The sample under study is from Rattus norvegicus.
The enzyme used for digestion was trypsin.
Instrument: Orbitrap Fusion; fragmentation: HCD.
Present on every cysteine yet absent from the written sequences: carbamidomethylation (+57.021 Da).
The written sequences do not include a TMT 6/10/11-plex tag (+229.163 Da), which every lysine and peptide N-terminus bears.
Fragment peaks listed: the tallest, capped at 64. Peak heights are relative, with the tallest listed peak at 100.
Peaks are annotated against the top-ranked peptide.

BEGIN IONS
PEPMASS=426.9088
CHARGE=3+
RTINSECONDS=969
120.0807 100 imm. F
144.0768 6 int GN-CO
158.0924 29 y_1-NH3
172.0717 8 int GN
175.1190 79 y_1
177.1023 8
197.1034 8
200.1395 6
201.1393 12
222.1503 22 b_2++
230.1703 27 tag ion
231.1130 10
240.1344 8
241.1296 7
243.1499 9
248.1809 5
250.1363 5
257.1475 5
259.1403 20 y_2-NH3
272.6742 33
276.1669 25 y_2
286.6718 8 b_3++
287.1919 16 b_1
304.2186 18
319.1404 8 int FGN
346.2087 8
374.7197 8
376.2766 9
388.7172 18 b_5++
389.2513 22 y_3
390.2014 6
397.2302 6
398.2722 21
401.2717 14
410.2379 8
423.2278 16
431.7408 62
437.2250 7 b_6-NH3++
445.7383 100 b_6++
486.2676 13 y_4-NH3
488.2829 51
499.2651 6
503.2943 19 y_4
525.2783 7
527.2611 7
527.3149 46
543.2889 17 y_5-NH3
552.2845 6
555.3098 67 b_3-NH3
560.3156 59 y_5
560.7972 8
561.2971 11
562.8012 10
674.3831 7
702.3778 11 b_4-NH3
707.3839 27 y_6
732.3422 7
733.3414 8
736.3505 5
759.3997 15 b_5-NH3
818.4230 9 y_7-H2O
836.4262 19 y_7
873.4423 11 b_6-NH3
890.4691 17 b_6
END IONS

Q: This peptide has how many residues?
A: 9 residues in total.

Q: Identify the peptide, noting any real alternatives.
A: GREFGNLTR
Confidence in the match: almost certain, 99%